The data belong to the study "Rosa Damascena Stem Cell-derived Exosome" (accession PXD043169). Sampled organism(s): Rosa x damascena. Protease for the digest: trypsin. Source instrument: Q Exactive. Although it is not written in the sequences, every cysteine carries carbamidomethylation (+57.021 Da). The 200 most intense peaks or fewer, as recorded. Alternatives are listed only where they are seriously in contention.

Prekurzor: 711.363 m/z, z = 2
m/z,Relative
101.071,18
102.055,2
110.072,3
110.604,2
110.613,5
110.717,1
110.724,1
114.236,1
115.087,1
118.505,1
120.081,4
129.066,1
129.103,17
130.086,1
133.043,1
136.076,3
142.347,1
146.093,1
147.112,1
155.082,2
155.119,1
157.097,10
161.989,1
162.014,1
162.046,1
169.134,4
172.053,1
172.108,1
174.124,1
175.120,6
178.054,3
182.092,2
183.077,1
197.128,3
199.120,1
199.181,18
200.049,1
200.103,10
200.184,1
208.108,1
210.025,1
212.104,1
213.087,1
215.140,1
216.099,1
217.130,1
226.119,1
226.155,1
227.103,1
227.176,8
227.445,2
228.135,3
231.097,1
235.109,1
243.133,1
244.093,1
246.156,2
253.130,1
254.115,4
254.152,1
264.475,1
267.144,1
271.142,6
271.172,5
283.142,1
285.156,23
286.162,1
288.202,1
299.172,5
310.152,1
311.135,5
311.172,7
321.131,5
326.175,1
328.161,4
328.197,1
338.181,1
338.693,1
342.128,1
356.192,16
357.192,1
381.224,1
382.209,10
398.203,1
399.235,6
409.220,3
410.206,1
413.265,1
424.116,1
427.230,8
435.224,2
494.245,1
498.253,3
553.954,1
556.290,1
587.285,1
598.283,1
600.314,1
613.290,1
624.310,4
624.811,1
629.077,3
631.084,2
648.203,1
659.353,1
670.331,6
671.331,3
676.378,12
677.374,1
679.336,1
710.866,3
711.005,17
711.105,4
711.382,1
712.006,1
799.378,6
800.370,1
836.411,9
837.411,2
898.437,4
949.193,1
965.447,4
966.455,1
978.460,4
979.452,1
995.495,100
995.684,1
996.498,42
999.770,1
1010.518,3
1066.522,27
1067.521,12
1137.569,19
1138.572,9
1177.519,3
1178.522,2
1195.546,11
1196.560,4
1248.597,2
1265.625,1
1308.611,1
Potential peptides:
* GVQAAPVENFYAR: 99%
Formula: C64H96N18O19 | Bonds covered: 11 of 12 | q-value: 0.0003 | Protein: Beta-hexosaminidase (RchiOBHm_Chr1g0365681, A0A2P6SK26) | Protein positions: 512-524
Fragment ions: 175.12 y1, 246.16 y2, 409.22 y3, 556.29 y4, 670.33 y5, 799.38 y6, 898.44 y7, 995.50 y8, 498.25 y8^2, 1066.52 y9, 1137.57 y10, 1265.63 y11, 157.10 b2, 285.16 b3, 356.19 b4, 427.23 b5, 978.46 y8-NH3, 1248.60 y11-NH3, 624.31 y11-H2O^2, 267.14 b3-H2O, 338.18 b4-H2O, 410.21 b5-NH3, 129.10 a2, 328.20 a4, 399.24 a5, 169.13 internal-PV-CO, 172.11 internal-QA-CO, 197.13 internal-PV, 200.10 internal-QA, 216.10 internal-EN-CO, 228.14 internal-VQ, 235.11 internal-YA, 244.09 internal-EN, 271.14 internal-QAA, 299.17 internal-VQA, 587.29 internal-PVENF, 101.07 imm Q, 102.06 imm E, 120.08 imm F, 136.08 imm Y, 286.16 b3 13C, 357.19 b4 13C, 624.81 y11-H2O^2 13C, 671.33 y5 13C, 996.50 y8 13C, 1067.52 y9 13C, 1138.57 y10 13C